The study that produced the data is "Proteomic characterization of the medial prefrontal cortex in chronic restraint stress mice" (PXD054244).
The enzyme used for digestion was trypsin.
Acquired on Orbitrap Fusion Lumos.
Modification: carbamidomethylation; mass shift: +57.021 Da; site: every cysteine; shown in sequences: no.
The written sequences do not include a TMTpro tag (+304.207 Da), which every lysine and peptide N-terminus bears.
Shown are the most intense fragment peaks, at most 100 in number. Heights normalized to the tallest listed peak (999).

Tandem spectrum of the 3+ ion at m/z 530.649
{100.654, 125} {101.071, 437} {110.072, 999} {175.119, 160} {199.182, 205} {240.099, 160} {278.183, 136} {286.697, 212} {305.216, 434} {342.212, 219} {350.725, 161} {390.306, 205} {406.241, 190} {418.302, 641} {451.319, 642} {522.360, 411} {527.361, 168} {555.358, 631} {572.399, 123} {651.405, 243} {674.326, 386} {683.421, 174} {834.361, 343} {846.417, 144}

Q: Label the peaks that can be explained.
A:
451.319 → y1 +K
522.360 → y2 +A
651.405 → y3 +E
418.302 → b1 +I
555.358 → b2 +H
278.183 → b2++
683.421 → b3 +Q
342.212 → b3++
406.241 → b4++ +Q
390.306 → a1
527.361 → a2
101.071 → immonium Q
110.072 → immonium H
305.216 → whole tag

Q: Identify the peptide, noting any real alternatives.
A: IHQQQEAK
Confidence in the match: almost certain

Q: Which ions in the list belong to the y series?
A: y1, y2 and y3.

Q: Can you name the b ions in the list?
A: b1, b2, b3 and b4.